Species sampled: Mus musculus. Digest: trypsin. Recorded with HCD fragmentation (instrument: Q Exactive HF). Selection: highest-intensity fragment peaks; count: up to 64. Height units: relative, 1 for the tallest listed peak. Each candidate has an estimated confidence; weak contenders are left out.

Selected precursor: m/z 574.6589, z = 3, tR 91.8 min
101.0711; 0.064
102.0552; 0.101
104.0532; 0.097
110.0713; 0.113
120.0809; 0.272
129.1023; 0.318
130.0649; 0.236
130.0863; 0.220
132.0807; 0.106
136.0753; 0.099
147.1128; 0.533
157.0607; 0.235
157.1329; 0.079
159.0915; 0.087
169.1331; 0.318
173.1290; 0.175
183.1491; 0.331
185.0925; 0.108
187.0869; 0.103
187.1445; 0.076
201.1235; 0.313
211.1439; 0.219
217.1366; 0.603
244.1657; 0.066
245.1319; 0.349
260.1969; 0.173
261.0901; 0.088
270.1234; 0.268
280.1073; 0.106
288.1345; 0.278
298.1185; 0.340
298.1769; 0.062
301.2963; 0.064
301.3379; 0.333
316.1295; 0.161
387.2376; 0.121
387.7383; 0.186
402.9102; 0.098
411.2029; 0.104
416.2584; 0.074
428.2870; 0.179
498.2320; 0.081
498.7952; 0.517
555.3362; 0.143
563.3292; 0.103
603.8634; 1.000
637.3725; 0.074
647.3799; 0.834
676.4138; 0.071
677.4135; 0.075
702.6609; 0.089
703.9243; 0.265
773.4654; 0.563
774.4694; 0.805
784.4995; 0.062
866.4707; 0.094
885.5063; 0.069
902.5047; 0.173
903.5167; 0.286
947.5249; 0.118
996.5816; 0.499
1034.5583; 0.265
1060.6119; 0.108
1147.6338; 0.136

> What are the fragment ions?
{"a1": 102.06, "y1-H2O": 129.10, "y1-NH3": 130.09, "y1": 147.11, "immonium W": 159.09, "y2": 260.20, "a2": 288.13, "b2-H2O": 298.12, "int LSP": 298.18, "b2": 316.13, "b3-H2O": 411.20, "y4": 428.29, "b4-H2O": 498.23, "y9^2": 498.80, "y10^2": 555.34, "y11^2": 603.86, "y12^2": 647.38, "y13^2": 703.92, "y7": 784.50, "y9": 996.58}

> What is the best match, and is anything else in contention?
EWLSPLPDRSLPALK - very strong, 99%

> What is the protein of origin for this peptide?
Protein IWS1 homolog (Iws1, Q8C1D8), residues 565 to 579.

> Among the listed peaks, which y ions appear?
y1, y2, y4, y7, y9, y10, y11, y12 and y13.

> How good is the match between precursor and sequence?
That is an error of +2.1 ppm, since the calculated m/z is 574.6577.

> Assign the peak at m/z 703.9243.
The signal at m/z 703.9243 corresponds to y13^2, namely the last 13 residues (LSPLPDRSLPALK), charge 2+.